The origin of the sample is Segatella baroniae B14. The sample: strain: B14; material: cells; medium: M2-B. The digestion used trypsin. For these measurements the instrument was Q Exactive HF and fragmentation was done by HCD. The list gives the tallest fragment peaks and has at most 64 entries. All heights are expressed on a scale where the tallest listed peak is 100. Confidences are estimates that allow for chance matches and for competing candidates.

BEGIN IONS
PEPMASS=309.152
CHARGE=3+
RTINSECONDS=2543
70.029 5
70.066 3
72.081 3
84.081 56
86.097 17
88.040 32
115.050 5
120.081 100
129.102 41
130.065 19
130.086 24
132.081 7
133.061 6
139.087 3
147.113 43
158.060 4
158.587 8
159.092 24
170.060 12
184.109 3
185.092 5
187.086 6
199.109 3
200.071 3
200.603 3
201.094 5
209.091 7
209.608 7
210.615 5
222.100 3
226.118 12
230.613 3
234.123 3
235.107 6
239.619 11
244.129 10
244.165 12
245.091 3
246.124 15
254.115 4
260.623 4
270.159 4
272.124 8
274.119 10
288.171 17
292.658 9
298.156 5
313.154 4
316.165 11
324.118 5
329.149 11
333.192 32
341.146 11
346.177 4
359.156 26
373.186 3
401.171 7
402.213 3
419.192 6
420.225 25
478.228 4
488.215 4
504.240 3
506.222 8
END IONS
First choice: DKDFSWK
ID confidence: high, 99%
Not ruled out: none in contention
Monoisotopic mass: 924.4341 Da | Intensity explained: 66% | Protein: Dipeptidase (PBR_2039, D8DWK5) | Observed mass: 924.434 Da | Order taken from the database: D1-K2
Identified fragments: 84.081 is imm(K-NH3); 88.040 is a1; 120.081 is imm(F); 129.102 is y1-H2O; 130.086 is y1-NH3; 147.113 is y1; 158.587 is y2-NH3 2+; 159.092 is imm(W); 210.615 is y3 2+; 226.118 is b2-H2O; 235.107 is int FS; 244.129 is b2; 246.124 is int SW-CO; 274.119 is int SW; 316.165 is y2-NH3; 333.192 is y2; 341.146 is b3-H2O; 359.156 is b3; 402.213 is y3-H2O; 420.225 is y3; 478.228 is a4; 488.215 is b4-H2O; 506.222 is b4